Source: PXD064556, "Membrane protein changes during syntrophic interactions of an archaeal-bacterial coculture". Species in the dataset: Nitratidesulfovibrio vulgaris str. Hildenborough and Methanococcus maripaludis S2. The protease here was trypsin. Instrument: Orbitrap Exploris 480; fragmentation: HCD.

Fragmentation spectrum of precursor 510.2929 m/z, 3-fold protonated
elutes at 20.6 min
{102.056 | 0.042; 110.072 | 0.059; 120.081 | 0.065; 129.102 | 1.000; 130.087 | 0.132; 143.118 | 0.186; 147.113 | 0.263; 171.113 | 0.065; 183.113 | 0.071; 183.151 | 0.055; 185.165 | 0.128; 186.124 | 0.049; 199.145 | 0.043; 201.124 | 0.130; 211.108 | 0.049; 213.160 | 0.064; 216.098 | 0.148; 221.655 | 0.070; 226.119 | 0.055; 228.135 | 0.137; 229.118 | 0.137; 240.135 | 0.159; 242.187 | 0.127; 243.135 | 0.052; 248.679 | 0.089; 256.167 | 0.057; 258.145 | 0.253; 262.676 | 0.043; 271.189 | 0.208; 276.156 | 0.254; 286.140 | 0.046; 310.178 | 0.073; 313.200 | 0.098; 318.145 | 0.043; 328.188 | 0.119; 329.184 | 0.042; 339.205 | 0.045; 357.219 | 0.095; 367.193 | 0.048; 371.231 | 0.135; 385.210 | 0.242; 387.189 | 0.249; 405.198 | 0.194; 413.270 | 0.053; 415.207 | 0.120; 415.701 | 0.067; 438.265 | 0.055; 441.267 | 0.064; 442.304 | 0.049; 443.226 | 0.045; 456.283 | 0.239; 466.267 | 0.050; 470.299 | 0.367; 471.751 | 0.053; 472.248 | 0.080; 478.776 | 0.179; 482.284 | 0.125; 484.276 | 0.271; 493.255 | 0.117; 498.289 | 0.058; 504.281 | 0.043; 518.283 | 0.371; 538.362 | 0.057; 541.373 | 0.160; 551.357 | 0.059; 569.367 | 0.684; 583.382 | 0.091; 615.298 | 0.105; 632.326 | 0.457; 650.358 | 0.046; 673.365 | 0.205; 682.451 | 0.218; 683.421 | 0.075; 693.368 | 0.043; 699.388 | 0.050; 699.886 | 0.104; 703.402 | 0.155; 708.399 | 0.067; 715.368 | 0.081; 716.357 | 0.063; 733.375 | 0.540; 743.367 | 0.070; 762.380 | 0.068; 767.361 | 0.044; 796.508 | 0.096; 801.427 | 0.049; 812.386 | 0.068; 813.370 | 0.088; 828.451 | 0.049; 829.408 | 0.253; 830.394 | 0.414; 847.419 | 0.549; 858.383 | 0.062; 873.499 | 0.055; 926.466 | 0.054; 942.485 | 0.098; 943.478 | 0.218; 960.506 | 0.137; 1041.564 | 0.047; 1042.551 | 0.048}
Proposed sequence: IKEVVLNTNLEEK
Probability: 0.99
Could also be: none close
Modifications: none | Chemical formula: C67H117N17O23 | Calculated mass: 1527.8508 Da | Explained intensity: 68% | Bond coverage: 12 of 12 | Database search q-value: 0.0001 | Taxon: Methanococcus maripaludis
Explained peaks: 102.056 [imm. E], 129.102 [y1-H2O], 130.087 [y1-NH3], 147.113 [y1], 185.165 [internal VL-CO], 199.145 [internal VV], 201.124 [internal EV-CO], 211.108 [internal EV-H2O], 213.160 [internal VL], 216.098 [internal NT], 228.135 [internal LN], 229.118 [internal EV], 242.187 [b2], 243.135 [internal LE], 258.145 [y2-H2O], 276.156 [y2], 310.178 [internal EVV-H2O], 328.188 [internal EVV], 329.184 [internal LNT], 367.193 [y6++], 371.231 [b3], 387.189 [y3-H2O], 405.198 [y3], 415.207 [y7-H2O++], 415.701 [y7-NH3++], 442.304 [a4], 443.226 [internal LNTN], 456.283 [internal KEVV], 470.299 [b4], 471.751 [y8-H2O++], 518.283 [y4], 541.373 [a5], 551.357 [b5-H2O], 569.367 [b5], 615.298 [y5-NH3], 632.326 [y5], 682.451 [b6], 699.388 [y12-H2O++], 699.886 [y12-NH3++], 708.399 [y12++], 715.368 [y6-H2O], 733.375 [y6], 829.408 [y7-H2O], 830.394 [y7-NH3], 847.419 [y7], 942.485 [y8-H2O], 943.478 [y8-NH3], 960.506 [y8], 1041.564 [y9-H2O], 1042.551 [y9-NH3]